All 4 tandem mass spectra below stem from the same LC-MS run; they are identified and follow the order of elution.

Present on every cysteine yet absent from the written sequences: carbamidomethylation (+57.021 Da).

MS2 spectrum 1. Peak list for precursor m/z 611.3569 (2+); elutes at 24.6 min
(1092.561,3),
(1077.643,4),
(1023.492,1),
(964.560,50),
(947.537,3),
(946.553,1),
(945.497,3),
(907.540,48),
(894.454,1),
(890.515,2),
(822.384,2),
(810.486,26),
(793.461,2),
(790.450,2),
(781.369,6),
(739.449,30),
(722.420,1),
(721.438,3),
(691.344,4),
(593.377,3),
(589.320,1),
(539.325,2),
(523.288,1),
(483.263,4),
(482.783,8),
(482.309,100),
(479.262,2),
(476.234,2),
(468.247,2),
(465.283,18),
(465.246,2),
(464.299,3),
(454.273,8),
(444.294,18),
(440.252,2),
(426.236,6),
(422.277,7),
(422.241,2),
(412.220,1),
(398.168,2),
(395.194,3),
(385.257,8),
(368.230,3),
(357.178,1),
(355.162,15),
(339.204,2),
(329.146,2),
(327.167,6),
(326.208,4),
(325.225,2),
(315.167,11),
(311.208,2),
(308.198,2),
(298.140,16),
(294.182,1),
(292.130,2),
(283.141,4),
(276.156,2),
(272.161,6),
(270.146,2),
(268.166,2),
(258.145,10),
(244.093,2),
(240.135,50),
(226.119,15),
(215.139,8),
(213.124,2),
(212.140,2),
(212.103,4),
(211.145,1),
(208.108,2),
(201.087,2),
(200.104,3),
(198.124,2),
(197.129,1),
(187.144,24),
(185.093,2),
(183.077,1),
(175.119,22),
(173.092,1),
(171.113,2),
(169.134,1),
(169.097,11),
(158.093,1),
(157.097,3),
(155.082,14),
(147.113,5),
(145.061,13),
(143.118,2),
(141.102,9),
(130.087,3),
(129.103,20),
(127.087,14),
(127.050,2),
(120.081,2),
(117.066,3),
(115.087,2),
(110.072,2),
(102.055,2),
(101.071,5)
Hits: {"[+43.0058]-TLGPAEKPPLR": "secure"}
Labelled peaks: 102.055 [immonium E]; 117.066 [a1]; 127.087 [internal-GP-CO]; 141.102 [internal-PA-CO]; 143.118 [internal-LG-CO]; 145.061 [b1]; 155.082 [internal-GP]; 158.093 [y1-NH3]; 169.097 [internal-PA]; 171.113 [internal-LG]; 173.092 [internal-AE-CO]; 175.119 [y1]; 183.077 [internal-AE-H2O]; 201.087 [internal-AE]; 211.145 [internal-PL]; 226.119 [internal-GPA]; 240.135 [b2-H2O]; 258.145 [b2]; 268.166 [internal-LGP]; 298.140 [internal-PAE]; 308.198 [internal-PPL]; 315.167 [b3]; 339.204 [internal-LGPA]; 355.162 [internal-GPAE]; 368.230 [y3-NH3]; 385.257 [y3]; 412.220 [b4]; 426.236 [internal-PAEK]; 454.273 [y8++]; 464.299 [y4-H2O]; 465.246 [b5-H2O]; 465.283 [y4-NH3]; 482.309 [y4]; 482.783 [y9++]; 523.288 [internal-PAEKP]; 539.325 [y10++]; 593.377 [y5-NH3]; 721.438 [y6-H2O]; 722.420 [y6-NH3]; 739.449 [y6]; 793.461 [y7-NH3]; 810.486 [y7]; 890.515 [y8-NH3]; 907.540 [y8]; 946.553 [y9-H2O]; 947.537 [y9-NH3]; 964.560 [y9]; 1077.643 [y10]

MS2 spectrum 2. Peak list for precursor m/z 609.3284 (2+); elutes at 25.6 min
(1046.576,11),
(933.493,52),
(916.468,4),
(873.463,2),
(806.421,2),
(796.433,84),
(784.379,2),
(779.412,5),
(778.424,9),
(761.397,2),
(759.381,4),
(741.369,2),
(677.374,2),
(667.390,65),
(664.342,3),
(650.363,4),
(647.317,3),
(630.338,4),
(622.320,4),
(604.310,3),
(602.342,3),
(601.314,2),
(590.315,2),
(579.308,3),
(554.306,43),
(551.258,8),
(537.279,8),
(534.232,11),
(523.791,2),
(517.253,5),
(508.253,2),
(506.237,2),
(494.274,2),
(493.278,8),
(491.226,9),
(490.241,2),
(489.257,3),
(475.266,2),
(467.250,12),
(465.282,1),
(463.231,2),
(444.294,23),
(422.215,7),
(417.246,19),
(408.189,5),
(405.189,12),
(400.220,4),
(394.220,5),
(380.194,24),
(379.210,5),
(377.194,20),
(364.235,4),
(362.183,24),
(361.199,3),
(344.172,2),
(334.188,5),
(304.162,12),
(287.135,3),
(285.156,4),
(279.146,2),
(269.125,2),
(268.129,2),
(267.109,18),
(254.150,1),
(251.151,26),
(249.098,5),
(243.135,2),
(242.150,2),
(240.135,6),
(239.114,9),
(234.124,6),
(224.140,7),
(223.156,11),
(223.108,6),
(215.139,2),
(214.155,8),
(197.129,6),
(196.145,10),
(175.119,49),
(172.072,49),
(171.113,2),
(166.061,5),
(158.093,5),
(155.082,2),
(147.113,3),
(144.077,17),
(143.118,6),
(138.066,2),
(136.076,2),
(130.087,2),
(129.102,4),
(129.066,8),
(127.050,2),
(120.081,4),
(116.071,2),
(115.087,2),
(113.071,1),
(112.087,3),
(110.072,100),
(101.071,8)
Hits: {"[+43.0058]-QLHELHLER": "secure"}
Labelled peaks: 101.071 [immonium Q]; 110.072 [immonium H]; 112.087 [immonium R-NH3]; 144.077 [a1]; 158.093 [y1-NH3]; 172.072 [b1]; 175.119 [y1]; 215.139 [internal-EL-CO]; 223.156 [internal-LH-CO]; 239.114 [internal-HE-CO]; 243.135 [internal-EL]; 249.098 [internal-HE-H2O]; 251.151 [internal-LH]; 267.109 [internal-HE]; 268.129 [b2-NH3]; 285.156 [b2]; 287.135 [y2-NH3]; 304.162 [y2]; 362.183 [internal-LHE-H2O]; 364.235 [internal-LHL]; 380.194 [internal-LHE]; 394.220 [a3]; 400.220 [y3-NH3]; 405.189 [b3-NH3]; 417.246 [y3]; 422.215 [b3]; 467.250 [y7++]; 493.278 [internal-LHEL]; 517.253 [internal-HELH]; 523.791 [y8++]; 534.232 [b4-NH3]; 537.279 [y4-NH3]; 551.258 [b4]; 554.306 [y4]; 647.317 [b5-NH3]; 650.363 [y5-NH3]; 664.342 [b5]; 667.390 [y5]; 778.424 [y6-H2O]; 779.412 [y6-NH3]; 784.379 [b6-NH3]; 796.433 [y6]; 916.468 [y7-NH3]; 933.493 [y7]; 1046.576 [y8]

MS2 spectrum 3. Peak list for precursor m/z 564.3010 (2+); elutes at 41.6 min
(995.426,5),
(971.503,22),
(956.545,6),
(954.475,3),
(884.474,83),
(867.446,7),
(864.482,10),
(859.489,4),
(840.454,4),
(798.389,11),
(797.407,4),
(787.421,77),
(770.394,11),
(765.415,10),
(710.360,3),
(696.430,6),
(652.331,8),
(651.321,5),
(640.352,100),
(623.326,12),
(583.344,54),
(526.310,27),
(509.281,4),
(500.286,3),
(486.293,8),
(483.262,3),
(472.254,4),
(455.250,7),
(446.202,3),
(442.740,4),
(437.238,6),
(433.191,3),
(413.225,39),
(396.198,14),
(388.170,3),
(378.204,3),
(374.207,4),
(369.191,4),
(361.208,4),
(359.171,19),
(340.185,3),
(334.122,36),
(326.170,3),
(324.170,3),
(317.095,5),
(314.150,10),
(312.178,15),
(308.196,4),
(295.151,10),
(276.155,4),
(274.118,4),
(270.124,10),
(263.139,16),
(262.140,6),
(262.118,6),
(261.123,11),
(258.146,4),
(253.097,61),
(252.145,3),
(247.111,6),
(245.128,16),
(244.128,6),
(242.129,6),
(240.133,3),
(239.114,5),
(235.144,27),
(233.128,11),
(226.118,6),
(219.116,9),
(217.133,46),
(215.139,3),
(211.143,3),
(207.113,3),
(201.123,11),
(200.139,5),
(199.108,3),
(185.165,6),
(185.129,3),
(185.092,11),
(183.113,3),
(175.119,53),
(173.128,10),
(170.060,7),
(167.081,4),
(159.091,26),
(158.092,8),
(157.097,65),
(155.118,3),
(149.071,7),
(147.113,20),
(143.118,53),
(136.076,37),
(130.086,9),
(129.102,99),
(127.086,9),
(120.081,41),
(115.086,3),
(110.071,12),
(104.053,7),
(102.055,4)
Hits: {"[+43.0058]-LSPFNITHR": "secure"}
Labelled peaks: 110.071 [immonium H]; 120.081 [immonium F]; 129.102 [a1]; 157.097 [b1]; 158.092 [y1-NH3]; 167.081 [internal-SP-H2O]; 175.119 [y1]; 185.092 [internal-SP]; 215.139 [internal-IT]; 217.133 [internal-PF-CO]; 226.118 [b2-H2O]; 239.114 [internal-TH]; 244.128 [b2]; 245.128 [internal-PF]; 262.118 [internal-FN]; 295.151 [y2-NH3]; 312.178 [y2]; 359.171 [internal-PFN]; 396.198 [y3-NH3]; 413.225 [y3]; 442.740 [y7++]; 446.202 [internal-SPFN]; 472.254 [internal-PFNI]; 509.281 [y4-NH3]; 526.310 [y4]; 623.326 [y5-NH3]; 640.352 [y5]; 710.360 [internal-PFNITH]; 770.394 [y6-NH3]; 787.421 [y6]; 867.446 [y7-NH3]; 884.474 [y7]; 954.475 [y8-NH3]; 971.503 [y8]

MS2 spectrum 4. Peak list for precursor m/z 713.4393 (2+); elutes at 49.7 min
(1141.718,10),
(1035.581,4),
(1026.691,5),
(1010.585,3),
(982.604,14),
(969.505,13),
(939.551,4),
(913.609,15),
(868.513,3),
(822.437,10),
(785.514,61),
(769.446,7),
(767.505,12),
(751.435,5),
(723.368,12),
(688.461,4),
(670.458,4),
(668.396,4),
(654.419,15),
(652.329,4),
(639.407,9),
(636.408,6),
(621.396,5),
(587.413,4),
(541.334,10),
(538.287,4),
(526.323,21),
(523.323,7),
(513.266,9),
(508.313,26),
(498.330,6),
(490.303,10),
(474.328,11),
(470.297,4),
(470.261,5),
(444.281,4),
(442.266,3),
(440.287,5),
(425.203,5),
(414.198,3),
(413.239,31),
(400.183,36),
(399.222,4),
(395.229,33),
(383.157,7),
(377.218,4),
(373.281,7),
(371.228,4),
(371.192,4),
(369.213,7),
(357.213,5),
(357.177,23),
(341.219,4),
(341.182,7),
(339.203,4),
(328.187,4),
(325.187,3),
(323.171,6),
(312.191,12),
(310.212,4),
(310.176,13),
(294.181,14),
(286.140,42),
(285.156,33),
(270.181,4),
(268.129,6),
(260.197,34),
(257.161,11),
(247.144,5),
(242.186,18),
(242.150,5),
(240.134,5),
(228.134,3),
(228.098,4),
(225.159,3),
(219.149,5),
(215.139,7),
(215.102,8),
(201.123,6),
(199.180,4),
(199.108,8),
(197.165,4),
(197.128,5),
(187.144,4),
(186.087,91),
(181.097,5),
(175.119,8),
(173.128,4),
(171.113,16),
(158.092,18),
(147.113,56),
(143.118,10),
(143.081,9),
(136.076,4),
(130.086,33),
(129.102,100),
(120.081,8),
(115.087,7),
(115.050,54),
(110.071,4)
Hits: {"[+43.0058]-AAVDLKPTLTIIK": "secure"}
Labelled peaks: 115.050 [b1]; 129.102 [y1-H2O]; 130.086 [y1-NH3]; 143.118 [internal-AV-CO]; 147.113 [y1]; 158.092 [a2]; 171.113 [internal-AV]; 181.097 [internal-PT-H2O]; 186.087 [b2]; 187.144 [internal-TL-CO]; 197.128 [internal-TL-H2O]; 199.108 [internal-PT]; 215.102 [internal-VD]; 215.139 [internal-TL]; 242.186 [y2-H2O]; 257.161 [a3]; 260.197 [y2]; 285.156 [b3]; 286.140 [internal-AVD]; 294.181 [internal-PTL-H2O]; 312.191 [internal-PTL]; 328.187 [internal-VDL]; 357.213 [internal-DLK]; 373.281 [y3]; 399.222 [internal-AVDL]; 400.183 [b4]; 413.239 [internal-PTLT]; 440.287 [internal-LKPT]; 474.328 [y4]; 513.266 [b5]; 526.323 [internal-PTLTI]; 587.413 [y5]; 639.407 [internal-PTLTII]; 688.461 [y6]; 767.505 [y7-H2O]; 785.514 [y7]; 822.437 [b8-NH3]; 913.609 [y8]; 1026.691 [y9]; 1035.581 [b10-H2O]; 1141.718 [y10]

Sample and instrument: The analysed material came from Homo sapiens. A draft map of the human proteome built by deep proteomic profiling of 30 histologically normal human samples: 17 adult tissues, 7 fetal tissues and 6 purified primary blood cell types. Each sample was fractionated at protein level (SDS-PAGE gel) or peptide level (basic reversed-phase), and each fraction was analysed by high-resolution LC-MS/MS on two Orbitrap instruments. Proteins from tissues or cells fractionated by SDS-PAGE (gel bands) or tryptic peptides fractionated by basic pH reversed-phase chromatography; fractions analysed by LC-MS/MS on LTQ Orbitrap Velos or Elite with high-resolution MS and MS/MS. Sample details: clinical group: histologically normal; time: adult; material: CD4+ T cells; extract: basic reversed-phase peptide fractionation; method: basic reversed-phase fractionation, LTQ Orbitrap Velos; fraction: 15. The digesting enzyme was trypsin. Fragment ions were generated by HCD.